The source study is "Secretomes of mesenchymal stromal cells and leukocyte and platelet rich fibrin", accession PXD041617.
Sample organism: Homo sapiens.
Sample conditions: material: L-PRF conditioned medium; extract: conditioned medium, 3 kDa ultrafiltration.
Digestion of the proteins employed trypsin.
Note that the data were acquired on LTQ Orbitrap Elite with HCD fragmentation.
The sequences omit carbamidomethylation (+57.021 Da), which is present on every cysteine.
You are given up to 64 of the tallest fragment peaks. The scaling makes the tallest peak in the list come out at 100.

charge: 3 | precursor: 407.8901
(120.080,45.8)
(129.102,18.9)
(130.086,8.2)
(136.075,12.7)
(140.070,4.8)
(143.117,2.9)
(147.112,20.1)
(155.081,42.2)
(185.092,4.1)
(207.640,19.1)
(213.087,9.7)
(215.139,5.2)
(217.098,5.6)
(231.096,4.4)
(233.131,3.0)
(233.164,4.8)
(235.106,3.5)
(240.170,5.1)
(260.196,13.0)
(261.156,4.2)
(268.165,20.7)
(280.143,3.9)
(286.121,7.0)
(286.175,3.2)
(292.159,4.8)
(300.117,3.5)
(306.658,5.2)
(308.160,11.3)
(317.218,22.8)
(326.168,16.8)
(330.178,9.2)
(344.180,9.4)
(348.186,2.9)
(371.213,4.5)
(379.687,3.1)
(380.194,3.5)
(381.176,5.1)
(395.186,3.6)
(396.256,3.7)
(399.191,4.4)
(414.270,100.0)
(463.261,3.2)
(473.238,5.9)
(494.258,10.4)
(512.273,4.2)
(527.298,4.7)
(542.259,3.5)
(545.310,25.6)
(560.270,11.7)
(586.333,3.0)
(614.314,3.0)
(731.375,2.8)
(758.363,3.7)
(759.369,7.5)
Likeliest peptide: ETLFSVMPGLK (confidence 99%)
Formula: C56H92N12O16S | Mass error: +0.8 ppm | Bond coverage: 7 of 10 | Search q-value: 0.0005 | Protein: Inter-alpha-trypsin inhibitor heavy chain H4 (ITIH4, Q14624) | Order not fixed by the main ion series: E1-T2, F4-V6
What each peak is: 147.112 = y1 | 260.196 = y2 | 317.218 = y3 | 414.270 = y4 | 207.640 = y4++ | 545.310 = y5 | 231.096 = b2 | 344.180 = b3 | 129.102 = y1-H2O | 130.086 = y1-NH3 | 396.256 = y4-H2O | 213.087 = b2-H2O | 326.168 = b3-H2O | 473.238 = b4-H2O | 560.270 = b5-H2O | 155.081 = int(PG) | 215.139 = int(TL) | 217.098 = int(FS-H2O) | 233.164 = int(LF-CO) | 235.106 = int(FS) | 261.156 = int(LF) | 268.165 = int(PGL) | 286.121 = int(MPG) | 120.080 = immonium F